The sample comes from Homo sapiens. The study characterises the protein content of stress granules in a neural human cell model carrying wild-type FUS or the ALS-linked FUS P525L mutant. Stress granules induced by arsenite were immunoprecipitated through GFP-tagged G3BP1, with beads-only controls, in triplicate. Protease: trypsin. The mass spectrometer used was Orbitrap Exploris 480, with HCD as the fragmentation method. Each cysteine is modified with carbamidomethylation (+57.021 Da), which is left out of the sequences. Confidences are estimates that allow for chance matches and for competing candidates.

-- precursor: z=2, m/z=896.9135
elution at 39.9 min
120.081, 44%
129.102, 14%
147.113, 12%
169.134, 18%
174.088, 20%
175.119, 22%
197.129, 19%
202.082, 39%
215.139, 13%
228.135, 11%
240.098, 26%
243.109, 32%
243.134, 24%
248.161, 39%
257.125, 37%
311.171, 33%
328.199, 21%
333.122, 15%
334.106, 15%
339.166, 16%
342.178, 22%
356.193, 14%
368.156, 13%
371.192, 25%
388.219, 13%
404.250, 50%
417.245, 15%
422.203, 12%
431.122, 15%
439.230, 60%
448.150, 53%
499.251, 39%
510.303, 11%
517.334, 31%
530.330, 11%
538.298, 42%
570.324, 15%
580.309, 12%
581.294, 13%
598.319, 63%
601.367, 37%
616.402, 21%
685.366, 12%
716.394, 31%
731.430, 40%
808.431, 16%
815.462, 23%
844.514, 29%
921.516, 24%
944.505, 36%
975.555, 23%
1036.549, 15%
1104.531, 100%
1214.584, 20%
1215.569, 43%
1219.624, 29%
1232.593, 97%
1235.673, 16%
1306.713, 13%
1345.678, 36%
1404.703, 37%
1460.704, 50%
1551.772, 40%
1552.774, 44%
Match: NSMDIQCEVDALLER
Confidence in the match: very high
Alternative assignments: none
Modifications: only the fixed ones; Precursor error: -0.4 ppm; Share of listed intensity explained: 37%; Protein's organism: Homo sapiens; Stretches of unproven order: N1-S2, L13-E14
Labelled peaks:
mz,ion
175.119,y1+
417.245,y3+
530.330,y4+
601.367,y5+
716.394,y6+
815.462,y7+
944.505,y8+
1104.531,y9+
1232.593,y10+
1345.678,y11+
1460.704,y12+
202.082,b2+
333.122,b3+
448.150,b4+
1214.584,y10-H2O+
1215.569,y10-NH3+
431.122,b4-NH3+
174.088,a2+
334.106,internal SMD
Likely co-fragmented peptide: GDADQASNILASFGLSAR, charge 2, m/z 896.94; its peaks: y8+ 808.431, y9+ 921.516, y12+ 1235.673, y13+ 1306.713